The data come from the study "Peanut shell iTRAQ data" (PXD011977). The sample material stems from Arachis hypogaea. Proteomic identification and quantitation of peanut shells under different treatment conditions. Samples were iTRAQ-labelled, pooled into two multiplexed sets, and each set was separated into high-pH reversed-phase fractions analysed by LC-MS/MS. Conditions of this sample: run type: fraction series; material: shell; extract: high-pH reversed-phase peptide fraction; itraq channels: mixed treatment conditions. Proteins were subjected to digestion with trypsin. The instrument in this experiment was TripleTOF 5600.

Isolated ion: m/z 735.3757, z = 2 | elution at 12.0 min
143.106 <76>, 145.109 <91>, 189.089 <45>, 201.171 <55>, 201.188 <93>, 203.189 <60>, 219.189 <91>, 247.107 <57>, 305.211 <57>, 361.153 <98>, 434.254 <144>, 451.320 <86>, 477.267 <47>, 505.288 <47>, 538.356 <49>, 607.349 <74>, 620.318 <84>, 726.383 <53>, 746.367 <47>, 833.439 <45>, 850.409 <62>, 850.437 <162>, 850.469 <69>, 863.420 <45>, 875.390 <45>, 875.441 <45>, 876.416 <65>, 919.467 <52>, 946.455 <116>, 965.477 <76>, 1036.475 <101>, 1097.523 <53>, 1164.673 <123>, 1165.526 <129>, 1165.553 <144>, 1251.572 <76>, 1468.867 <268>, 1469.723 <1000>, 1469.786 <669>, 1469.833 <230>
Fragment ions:
y5	607.349
y7 +NE	850.437
y8 +N[+0.9840]	965.477
b1 +[+304.2054]-E	434.254
b2 +A	505.288
b3 +N[+0.9840]	620.318
b5 +NE	863.420
b7 +SF	1097.523
precursor-H2O++	726.383
tag ion	305.211
Best match: [+304.2054]-EAN[+0.9840]NESFVVR (0.65); something unlisted (0.35)
Observed mass: 1468.737 Da